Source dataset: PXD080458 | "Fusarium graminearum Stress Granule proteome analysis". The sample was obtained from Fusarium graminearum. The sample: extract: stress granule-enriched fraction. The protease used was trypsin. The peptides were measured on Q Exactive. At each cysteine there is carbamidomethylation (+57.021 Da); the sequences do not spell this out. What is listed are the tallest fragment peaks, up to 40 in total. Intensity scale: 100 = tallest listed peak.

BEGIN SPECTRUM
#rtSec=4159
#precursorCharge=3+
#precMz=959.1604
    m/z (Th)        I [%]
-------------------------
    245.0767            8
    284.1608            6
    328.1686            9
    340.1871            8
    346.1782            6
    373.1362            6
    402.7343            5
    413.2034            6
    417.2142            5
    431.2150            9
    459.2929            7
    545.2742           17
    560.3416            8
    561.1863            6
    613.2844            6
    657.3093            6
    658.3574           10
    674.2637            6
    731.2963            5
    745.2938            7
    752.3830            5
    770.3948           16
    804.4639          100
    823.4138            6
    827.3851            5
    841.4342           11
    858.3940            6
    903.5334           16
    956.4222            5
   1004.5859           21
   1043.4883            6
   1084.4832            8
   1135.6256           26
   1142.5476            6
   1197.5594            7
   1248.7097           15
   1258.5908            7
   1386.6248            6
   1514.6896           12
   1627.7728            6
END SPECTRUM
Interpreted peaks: 459.29 y4; 560.34 y5; 804.46 y7; 402.73 y7++; 903.53 y8; 1004.59 y9; 1135.63 y10; 1248.71 y11; 431.22 b4; 657.31 b6; 770.39 b7; 841.43 b8; 1043.49 b10; 1142.55 b11; 1386.62 b13; 1514.69 b14; 1627.77 b15; 284.16 b3-H2O; 413.20 b4-H2O; 752.38 b7-H2O; 823.41 b8-H2O; 245.08 int DE; 328.17 int LMT-H2O; 340.19 int PEL; 346.18 int LMT; 373.14 int DEQ; 417.21 int PFTA; 545.27 int PFTAQ; 613.28 int PELASD; 658.36 int PFTAQI
Ranking: {"LSTEPELASDVDEQLLMTVPFTAQIK": "99%"}
Mods: none | Intensity explained: 86% | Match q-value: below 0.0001 | Observed mass: 2874.459 Da | Order taken from the database: L1-E4, P5-E6, S9-D10, D12-E13, P20-F21, A23-K26